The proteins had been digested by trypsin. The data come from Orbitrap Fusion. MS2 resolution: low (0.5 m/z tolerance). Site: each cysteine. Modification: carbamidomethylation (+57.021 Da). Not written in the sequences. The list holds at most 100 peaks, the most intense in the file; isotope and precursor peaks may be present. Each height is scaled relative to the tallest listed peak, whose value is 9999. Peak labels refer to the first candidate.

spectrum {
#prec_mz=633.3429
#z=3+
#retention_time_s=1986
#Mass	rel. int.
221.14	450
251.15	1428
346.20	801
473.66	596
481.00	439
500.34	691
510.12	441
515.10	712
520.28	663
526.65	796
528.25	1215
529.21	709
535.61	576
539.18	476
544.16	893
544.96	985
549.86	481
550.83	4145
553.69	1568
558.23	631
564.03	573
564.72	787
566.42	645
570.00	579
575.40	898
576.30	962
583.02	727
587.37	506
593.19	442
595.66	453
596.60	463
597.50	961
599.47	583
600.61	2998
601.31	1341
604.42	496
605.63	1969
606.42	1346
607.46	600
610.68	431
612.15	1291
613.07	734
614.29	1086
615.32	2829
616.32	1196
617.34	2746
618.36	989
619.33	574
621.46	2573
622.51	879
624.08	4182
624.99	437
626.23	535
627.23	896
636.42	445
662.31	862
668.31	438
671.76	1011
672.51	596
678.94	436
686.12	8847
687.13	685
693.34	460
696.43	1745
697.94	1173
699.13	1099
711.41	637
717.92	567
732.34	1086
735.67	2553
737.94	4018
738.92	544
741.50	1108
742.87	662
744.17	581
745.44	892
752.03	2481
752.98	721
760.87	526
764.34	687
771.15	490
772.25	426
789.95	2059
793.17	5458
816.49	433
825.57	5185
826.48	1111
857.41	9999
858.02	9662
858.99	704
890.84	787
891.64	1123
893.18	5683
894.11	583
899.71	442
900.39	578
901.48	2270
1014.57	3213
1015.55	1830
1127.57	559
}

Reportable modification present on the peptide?
None.

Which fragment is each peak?
528.25 b5, 544.16 y9++, 558.23 y4-H2O, 576.30 y4, 601.31 y10++, 636.42 y11++, 662.31 b13++, 686.12 y12++, 732.34 y6, 735.67 y13++, 793.17 y14++, 857.41 y15++, 893.18 y16++

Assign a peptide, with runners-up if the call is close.
IAEDVVALQNLGVTHYR
Reliability: 99%

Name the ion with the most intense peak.
mz=857.41; ion=y15++; description=the last 15 residues (EDVVALQNLGVTHYR), charge 2+

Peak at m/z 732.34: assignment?
The peak at m/z 732.34 is y6: the last 6 residues (GVTHYR), charge 1+.

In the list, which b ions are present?
b5 and b13.

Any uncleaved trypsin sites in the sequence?
No missed cleavages.